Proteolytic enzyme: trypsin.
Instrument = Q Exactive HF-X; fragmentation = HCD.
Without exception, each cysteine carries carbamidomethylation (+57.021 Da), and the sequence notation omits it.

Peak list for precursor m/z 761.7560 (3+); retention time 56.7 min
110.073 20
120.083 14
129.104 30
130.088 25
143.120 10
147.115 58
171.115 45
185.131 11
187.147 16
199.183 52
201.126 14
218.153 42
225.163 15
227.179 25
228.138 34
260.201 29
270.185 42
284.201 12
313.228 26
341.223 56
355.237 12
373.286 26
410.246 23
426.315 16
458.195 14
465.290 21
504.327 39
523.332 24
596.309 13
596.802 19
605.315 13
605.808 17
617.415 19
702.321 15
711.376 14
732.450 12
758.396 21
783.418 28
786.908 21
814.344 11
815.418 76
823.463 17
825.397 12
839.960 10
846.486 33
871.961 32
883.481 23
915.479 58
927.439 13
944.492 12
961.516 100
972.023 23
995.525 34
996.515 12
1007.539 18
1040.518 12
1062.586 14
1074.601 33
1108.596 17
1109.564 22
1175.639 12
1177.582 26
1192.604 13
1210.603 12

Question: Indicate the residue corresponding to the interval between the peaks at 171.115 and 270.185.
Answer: Here the gap is 99.070, a match for valine (V) with its residue mass of 99.068.

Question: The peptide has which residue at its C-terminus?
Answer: K, lysine.

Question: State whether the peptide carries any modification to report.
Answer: Yes: oxidation on M19.

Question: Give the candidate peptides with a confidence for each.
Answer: {"IGVALSIGGPGAIHLLNGM[Oxidation]YDAK": 0.99}

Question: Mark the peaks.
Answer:
147.115  y1
218.153  y2
814.344  y7
927.439  y8
1040.518  y9
1177.582  y10
758.396  y14++
786.908  y15++
815.418  y16++
871.961  y17++
915.479  y18++
972.023  y19++
1007.539  y20++
171.115  b2
270.185  b3
341.223  b4
129.104  y1-H2O
130.088  y1-NH3
201.126  y2-NH3
783.418  y16-CH4SO++
839.960  y17-CH4SO++
883.481  y18-CH4SO++
523.332  b6-H2O
143.120  a2
313.228  a4
185.131  int. AL
228.138  int. LN
284.201  int. VAL
110.073  imm. H
Probably co-isolated: IITHPNFNGNTLDNDIMLIK/3 at m/z 761.74, with b2 227.179, y2 260.201, y3 373.286, b4 465.290, y4 504.327, y5 617.415, b7 823.463, y7 846.486, y8 961.516, y9 1074.601